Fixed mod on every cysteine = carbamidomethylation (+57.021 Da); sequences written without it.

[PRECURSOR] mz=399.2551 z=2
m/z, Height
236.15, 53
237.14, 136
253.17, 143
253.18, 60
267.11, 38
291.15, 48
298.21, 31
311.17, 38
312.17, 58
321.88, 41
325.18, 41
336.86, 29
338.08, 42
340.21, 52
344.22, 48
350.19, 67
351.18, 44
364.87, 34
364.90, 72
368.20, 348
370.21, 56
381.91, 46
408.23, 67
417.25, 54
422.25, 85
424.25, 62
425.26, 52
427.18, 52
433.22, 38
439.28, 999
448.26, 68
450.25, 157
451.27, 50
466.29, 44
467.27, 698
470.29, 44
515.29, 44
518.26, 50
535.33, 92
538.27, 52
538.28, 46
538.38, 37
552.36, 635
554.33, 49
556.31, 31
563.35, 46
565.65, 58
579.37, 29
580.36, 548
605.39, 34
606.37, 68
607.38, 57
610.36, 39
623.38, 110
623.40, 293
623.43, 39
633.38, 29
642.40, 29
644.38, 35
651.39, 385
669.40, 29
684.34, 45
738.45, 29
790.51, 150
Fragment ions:
368.20,b3 +RPN
467.27,b4 +V
580.36,b5 +I
651.39,b6 +A
236.15,b2-H2O
237.14,b2-NH3
350.19,b3-H2O
351.18,b3-NH3
450.25,b4-NH3
633.38,b6-H2O
340.21,a3
439.28,a4
552.36,a5
623.40,a6
311.17,internal PNV
424.25,internal PNVI
Top candidate: RPNVIAK
Est. probability: 80%
Could also be: none

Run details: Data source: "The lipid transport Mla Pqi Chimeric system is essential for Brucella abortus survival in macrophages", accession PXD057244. Organism of origin: Brucella abortus. Sample details: material: cell lysate; extract: Strep-tag affinity pull-down of MpcA (MagStrep XT beads). Protease for the digest: trypsin. Data acquired on timsTOF Pro.